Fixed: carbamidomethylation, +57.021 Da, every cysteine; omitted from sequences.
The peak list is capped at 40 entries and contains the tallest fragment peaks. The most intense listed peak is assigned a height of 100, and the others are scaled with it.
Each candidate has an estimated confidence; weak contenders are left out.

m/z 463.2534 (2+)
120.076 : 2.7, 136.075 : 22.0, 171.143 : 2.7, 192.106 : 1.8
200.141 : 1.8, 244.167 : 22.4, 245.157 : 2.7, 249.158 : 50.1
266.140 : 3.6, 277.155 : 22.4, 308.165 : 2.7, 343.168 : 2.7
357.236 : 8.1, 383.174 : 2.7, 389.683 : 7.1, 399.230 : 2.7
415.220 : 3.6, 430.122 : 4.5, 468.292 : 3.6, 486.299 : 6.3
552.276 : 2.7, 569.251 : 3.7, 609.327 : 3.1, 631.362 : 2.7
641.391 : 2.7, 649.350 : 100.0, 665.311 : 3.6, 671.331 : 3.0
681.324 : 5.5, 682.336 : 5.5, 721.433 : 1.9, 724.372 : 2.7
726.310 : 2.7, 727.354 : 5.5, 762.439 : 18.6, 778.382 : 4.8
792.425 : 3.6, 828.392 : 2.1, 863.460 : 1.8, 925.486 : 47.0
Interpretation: YIYELPK
Estimated probability: 0.99
Close rivals: none close
Modified residues: none
Molecular formula: C46H68N8O12
Calculated monoisotopic mass: 924.4957 Da
Measured neutral mass: 924.492 Da
Assignments: 244.17 y2, 357.24 y3, 486.30 y4, 649.35 y5, 762.44 y6, 277.16 b2, 569.25 b4, 682.34 b5, 468.29 y4-H2O, 631.36 y5-H2O, 249.16 a2, 925.49 precursor, 136.08 immonium Y

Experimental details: Cleavage enzyme: trypsin.